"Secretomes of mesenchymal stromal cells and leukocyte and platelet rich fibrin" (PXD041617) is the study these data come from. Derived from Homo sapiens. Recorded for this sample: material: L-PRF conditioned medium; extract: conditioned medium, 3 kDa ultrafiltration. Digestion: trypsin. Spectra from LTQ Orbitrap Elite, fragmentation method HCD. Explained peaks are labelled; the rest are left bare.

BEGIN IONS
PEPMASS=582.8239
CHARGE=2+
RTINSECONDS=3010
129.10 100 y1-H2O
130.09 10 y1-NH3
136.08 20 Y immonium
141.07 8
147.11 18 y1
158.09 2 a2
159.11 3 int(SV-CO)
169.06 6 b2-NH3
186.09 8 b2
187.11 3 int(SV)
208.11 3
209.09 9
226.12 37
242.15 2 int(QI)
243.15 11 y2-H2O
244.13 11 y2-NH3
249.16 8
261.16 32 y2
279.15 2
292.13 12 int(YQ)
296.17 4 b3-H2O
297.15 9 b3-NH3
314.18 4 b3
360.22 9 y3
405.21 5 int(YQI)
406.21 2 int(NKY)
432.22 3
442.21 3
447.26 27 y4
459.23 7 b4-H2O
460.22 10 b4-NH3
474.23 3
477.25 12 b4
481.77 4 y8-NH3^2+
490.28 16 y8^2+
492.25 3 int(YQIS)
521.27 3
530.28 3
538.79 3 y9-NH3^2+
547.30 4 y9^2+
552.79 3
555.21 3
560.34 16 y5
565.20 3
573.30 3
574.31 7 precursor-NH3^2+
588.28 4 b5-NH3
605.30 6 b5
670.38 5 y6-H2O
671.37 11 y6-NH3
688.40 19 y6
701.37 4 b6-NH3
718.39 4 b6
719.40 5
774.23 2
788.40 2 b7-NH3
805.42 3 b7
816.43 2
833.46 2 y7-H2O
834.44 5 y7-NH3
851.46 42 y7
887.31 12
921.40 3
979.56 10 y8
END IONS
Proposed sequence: ANKYQISVNK [0.99]
PTMs: none
Monoisotopic mass: 1163.6299 Da
Precursor mass error: +2.9 ppm
Source protein: Fibrinogen beta chain (FGB, P02675)
Residues: 365-374
Species: Homo sapiens
Peptide ends: one end was not made by the enzyme
Order not shown by the fragments: none